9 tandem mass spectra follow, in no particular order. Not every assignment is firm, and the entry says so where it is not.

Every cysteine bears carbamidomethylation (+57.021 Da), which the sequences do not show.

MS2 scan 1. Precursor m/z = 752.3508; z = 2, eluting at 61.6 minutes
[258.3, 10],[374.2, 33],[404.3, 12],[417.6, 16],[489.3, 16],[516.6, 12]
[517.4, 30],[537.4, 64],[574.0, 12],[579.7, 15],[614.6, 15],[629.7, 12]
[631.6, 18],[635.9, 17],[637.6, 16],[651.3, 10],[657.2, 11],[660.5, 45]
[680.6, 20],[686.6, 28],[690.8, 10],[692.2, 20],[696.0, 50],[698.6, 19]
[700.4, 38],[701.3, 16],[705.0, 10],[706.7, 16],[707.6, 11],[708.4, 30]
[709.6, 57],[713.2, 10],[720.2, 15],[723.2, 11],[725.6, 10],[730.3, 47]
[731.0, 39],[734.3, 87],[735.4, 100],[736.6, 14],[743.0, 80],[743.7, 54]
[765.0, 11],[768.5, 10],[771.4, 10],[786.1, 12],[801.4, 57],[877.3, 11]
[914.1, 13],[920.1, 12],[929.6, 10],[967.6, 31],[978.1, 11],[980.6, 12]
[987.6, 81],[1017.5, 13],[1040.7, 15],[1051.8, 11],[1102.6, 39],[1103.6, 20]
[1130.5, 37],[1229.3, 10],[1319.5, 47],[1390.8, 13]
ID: IAGCDWTYYVQK, 99%
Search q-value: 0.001 | Organism: Saccharomyces cerevisiae | Order not fixed by the main ion series: G3-C4, V10-K12
Fragment matches: 374.2 y_3 | 537.4 y_4 | 700.4 y_5 | 801.4 y_6 | 987.6 y_7 | 1102.6 y_8 | 1319.5 y_10 | 660.5 y_10^2 | 1390.8 y_11 | 696.0 y_11^2 | 517.4 b_5 | 967.6 b_8 | 1130.5 b_9 | 258.3 y_2-17 | 489.3 a_5 | 743.0 precursor-18^2 | 701.3 y_5+i | 1103.6 y_8+i

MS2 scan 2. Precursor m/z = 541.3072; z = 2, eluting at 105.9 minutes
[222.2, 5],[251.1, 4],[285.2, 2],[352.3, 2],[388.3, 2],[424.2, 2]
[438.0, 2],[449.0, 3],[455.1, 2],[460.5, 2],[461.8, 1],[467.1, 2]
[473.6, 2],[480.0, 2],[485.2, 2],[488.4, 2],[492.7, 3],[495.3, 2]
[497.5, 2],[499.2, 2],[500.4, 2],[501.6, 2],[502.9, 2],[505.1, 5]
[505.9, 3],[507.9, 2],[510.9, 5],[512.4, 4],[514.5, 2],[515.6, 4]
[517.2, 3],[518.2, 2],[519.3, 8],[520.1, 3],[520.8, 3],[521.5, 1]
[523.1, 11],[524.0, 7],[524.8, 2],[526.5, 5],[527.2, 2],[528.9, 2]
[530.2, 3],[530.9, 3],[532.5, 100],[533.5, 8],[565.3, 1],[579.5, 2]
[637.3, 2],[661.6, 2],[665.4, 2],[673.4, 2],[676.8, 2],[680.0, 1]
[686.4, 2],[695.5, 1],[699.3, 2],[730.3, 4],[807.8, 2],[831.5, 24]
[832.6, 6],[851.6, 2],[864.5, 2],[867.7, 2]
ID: YSTVVFPLR, 65%
Fragment matches: 730.3 y_6 | 831.5 y_7 | 251.1 b_2 | 832.6 y_7+i

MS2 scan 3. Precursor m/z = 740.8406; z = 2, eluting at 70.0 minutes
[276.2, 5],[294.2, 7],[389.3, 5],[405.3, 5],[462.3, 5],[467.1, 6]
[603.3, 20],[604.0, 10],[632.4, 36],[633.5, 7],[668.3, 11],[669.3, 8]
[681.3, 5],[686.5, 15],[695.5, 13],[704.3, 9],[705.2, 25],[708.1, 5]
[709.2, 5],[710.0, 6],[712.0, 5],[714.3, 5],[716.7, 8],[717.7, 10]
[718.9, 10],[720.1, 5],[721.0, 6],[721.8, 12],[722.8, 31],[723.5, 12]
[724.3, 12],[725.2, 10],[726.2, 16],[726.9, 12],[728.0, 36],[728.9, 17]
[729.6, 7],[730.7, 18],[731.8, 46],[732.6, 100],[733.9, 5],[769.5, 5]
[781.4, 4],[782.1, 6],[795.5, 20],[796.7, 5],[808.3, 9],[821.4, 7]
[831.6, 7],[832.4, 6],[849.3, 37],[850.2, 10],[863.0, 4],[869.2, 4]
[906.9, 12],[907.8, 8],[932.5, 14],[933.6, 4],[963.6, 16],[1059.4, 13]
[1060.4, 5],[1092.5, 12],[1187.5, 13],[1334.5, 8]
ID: CDICHYPIQFK, 99%
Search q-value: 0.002 | Organism: Saccharomyces cerevisiae | Order not fixed by the main ion series: C1-D2, P7-I8
Fragment matches: 294.2 y_2 | 632.4 y_5 | 795.5 y_6 | 932.5 y_7 | 1092.5 y_8 | 603.3 y_9^2 | 849.3 b_6 | 1059.4 b_8 | 1187.5 b_9 | 1334.5 b_10 | 405.3 y_3-17 | 821.4 a_6 | 731.8 precursor-18^2 | 633.5 y_5+i | 850.2 b_6+i | 933.6 y_7+i | 1060.4 b_8+i

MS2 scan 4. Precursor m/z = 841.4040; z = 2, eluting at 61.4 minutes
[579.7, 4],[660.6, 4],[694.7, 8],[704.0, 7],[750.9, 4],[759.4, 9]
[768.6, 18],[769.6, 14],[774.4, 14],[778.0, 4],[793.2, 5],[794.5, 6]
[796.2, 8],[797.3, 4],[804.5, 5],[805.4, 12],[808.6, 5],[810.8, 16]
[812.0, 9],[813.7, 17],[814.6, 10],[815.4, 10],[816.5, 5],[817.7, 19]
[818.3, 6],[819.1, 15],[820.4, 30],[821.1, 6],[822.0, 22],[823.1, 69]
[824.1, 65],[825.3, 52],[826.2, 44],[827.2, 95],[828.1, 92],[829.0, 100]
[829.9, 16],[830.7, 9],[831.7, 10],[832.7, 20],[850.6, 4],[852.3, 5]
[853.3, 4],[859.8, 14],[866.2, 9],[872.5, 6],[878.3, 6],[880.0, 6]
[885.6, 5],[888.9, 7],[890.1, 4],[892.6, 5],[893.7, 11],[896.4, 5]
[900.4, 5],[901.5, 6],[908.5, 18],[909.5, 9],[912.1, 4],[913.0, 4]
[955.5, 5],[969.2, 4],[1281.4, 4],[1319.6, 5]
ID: FPRPSHADFTYSEK, 90%
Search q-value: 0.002 | Organism: Saccharomyces cerevisiae | Order not fixed by the main ion series: F1-D8, F9-Y11, S12-K14
Fragment matches: 774.4 y_6 | 908.5 b_8 | 1319.6 b_11 | 872.5 y_7-17 | 832.7 precursor-18^2 | 909.5 b_8+i

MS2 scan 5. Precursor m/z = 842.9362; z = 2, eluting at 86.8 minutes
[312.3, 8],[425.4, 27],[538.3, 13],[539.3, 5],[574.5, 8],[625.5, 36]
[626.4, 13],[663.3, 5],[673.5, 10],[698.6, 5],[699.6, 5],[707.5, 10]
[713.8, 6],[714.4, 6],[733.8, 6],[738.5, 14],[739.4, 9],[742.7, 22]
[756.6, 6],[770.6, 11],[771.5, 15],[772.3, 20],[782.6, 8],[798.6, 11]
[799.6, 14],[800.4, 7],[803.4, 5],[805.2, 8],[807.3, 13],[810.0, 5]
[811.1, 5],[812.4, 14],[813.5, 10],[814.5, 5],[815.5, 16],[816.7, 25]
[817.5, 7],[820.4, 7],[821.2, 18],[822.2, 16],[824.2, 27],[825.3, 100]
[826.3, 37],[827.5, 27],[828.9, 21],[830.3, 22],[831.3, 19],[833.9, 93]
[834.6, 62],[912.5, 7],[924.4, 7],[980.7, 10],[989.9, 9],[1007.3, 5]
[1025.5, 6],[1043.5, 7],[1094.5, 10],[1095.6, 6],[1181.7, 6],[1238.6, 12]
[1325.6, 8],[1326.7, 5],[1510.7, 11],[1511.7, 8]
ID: SNGTSGSNELLSILHR, 99%
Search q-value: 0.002 | Organism: Saccharomyces cerevisiae | Order not fixed by the main ion series: G3-T4, E9-L10
Fragment matches: 312.3 y_2 | 425.4 y_3 | 538.3 y_4 | 625.5 y_5 | 738.5 y_6 | 980.7 y_8 | 1094.5 y_9 | 1181.7 y_10 | 1238.6 y_11 | 1325.6 y_12 | 663.3 y_12^2 | 742.7 y_14^2 | 799.6 y_15^2 | 1510.7 b_15 | 1043.5 b_11-17 | 833.9 precursor-18^2 | 539.3 y_4+i | 626.4 y_5+i | 1095.6 y_9+i | 1326.7 y_12+i | 1511.7 b_15+i

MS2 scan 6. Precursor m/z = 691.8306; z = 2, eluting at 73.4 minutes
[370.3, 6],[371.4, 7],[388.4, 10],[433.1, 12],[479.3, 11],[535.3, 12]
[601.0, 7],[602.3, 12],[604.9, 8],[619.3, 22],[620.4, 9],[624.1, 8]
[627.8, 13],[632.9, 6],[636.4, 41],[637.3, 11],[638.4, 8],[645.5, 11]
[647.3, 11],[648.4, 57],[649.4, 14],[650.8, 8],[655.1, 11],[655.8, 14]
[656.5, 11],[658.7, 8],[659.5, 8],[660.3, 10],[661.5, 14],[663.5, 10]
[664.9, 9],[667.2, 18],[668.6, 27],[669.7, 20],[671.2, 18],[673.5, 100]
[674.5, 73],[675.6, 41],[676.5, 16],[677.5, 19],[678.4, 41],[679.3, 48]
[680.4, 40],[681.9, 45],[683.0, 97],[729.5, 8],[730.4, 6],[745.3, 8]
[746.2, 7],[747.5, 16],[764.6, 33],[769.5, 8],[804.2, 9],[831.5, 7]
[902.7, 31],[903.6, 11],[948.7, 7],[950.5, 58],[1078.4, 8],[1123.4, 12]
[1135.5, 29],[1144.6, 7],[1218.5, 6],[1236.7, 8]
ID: CSGQWQTFQLK, 99%
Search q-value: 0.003 | Organism: Saccharomyces cerevisiae | Order not fixed by the main ion series: C1-S2, G3-Q4
Fragment matches: 388.4 y_3 | 535.3 y_4 | 636.4 y_5 | 764.6 y_6 | 950.5 y_7 | 1135.5 y_9 | 433.1 b_4 | 619.3 b_5 | 1123.4 b_9 | 1236.7 b_10 | 370.3 y_3-18 | 371.4 y_3-17 | 602.3 b_5-17 | 729.5 b_6-18 | 831.5 b_7-17 | 1218.5 b_10-18 | 747.5 b_6 or y_6-17 | 683.0 precursor-18^2 | 620.4 b_5+i | 637.3 y_5+i

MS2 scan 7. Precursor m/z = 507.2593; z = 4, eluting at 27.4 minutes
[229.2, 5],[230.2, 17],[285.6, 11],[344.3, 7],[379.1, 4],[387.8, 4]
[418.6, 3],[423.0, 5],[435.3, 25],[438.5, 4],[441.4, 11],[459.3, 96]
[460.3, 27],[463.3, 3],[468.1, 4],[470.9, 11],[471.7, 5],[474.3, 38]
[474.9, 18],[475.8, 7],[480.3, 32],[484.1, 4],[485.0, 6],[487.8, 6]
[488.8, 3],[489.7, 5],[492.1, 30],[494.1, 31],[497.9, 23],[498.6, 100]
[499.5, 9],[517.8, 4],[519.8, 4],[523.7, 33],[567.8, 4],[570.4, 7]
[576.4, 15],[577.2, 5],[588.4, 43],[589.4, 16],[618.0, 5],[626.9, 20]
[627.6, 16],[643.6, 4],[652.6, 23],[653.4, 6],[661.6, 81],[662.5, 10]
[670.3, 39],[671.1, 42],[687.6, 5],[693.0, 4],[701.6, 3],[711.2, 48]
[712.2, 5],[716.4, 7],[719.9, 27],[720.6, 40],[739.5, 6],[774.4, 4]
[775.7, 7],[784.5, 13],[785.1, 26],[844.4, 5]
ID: ETNKPHTETITSVEPTNK, 99%
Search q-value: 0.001 | Organism: Saccharomyces cerevisiae | Order not fixed by the main ion series: E1-P5, H6-T9, P15-K18
Fragment matches: 459.3 y_4 | 230.2 y_4^2 | 588.4 y_5 | 774.4 y_7 | 285.6 b_5^2 | 519.8 b_9^2 | 576.4 b_10^2 | 626.9 b_11^2 | 670.3 b_12^2 | 784.5 b_14^2 | 661.6 b_12-18^2 | 719.9 b_13^2 or y_13-18^2 | 460.3 y_4+i | 589.4 y_5+i

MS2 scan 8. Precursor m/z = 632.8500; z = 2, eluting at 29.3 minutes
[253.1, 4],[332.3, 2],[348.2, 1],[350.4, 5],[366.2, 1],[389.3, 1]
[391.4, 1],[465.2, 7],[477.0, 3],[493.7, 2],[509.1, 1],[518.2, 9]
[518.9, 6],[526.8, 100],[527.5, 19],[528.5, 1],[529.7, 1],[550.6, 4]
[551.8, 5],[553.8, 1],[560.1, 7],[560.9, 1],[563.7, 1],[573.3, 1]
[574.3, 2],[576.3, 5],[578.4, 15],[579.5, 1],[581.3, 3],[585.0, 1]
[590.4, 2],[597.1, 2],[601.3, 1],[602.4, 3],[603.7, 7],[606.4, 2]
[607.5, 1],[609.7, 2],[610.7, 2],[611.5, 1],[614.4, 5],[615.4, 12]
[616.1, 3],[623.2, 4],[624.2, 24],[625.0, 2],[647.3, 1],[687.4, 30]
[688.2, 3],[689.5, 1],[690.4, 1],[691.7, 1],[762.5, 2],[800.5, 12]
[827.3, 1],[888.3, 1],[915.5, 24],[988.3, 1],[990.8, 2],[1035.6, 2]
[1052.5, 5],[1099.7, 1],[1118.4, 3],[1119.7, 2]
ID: IVHDIPINSEK, 99%
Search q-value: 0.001 | Organism: Saccharomyces cerevisiae | Order not fixed by the main ion series: P6-K11
Fragment matches: 687.4 y_6 | 800.5 y_7 | 915.5 y_8 | 1052.5 y_9 | 526.8 y_9^2 | 576.3 y_10^2 | 350.4 b_3 | 465.2 b_4 | 578.4 b_5 | 518.2 y_9-18^2 or y_9-17^2 | 624.2 precursor-18^2 | 579.5 b_5+i | 688.2 y_6+i

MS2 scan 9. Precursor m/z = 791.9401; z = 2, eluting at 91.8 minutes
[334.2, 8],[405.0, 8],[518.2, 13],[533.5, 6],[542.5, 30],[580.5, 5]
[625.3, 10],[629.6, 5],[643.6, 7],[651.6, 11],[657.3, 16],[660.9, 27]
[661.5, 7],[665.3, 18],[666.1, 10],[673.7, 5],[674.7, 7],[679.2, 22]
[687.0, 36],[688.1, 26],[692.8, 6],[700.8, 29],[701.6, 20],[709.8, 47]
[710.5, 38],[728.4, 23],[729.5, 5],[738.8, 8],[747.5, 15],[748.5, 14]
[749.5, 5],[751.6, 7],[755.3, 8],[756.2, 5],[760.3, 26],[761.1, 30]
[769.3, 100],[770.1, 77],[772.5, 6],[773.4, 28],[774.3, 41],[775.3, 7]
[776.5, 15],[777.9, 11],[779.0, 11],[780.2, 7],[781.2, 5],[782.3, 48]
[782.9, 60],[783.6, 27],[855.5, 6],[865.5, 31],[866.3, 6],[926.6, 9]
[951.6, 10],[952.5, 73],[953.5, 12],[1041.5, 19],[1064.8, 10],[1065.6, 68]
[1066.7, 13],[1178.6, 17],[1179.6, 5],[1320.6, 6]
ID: no reliable match

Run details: Source species: Saccharomyces cerevisiae. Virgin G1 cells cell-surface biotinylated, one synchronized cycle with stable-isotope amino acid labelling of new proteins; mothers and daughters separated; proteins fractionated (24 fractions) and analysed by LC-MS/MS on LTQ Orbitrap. enzyme=trypsin. Instrument of acquisition: LTQ Orbitrap. Fragment masses are of low resolution, good to about 0.5 m/z.